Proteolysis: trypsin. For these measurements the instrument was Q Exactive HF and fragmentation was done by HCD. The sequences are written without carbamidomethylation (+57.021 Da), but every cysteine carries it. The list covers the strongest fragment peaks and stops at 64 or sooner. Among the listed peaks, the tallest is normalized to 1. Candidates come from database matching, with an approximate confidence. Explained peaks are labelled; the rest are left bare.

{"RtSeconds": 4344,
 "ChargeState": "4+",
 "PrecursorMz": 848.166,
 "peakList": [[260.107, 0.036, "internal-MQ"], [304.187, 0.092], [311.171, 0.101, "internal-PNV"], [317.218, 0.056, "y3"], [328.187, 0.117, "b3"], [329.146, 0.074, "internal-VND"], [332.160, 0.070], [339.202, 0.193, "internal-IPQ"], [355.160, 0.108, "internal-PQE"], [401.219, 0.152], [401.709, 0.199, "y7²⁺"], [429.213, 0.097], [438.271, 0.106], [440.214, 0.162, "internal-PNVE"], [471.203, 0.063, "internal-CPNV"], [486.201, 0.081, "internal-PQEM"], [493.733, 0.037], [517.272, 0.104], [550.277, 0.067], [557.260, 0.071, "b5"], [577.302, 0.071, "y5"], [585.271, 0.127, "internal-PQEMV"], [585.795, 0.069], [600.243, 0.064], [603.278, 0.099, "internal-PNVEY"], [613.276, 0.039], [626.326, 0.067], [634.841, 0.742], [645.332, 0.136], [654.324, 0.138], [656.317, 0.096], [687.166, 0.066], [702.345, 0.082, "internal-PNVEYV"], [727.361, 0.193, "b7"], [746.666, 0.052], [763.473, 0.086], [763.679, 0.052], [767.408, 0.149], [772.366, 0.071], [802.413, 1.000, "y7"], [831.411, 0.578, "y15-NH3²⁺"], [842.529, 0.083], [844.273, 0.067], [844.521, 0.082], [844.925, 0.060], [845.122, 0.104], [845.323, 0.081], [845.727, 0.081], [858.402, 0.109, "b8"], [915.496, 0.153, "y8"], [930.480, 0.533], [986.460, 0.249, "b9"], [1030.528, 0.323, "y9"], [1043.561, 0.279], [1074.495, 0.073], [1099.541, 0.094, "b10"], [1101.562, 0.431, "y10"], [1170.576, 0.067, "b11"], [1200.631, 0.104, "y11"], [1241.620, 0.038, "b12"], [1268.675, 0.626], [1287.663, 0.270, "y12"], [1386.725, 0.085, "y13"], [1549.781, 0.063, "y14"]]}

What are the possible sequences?
DLVNDVAMQIAACPNVEYVSVADIPQEMVAK (almost certain, 99%)

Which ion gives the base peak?
At m/z 802.413: y7, corresponding to the last 7 residues (PQEMVAK), charge 1+.

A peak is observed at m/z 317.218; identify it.
At m/z 317.218 the ion is y3, which denotes the last 3 residues (VAK), charge 1+.

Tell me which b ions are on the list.
b3, b5, b7, b8, b9, b10, b11 and b12.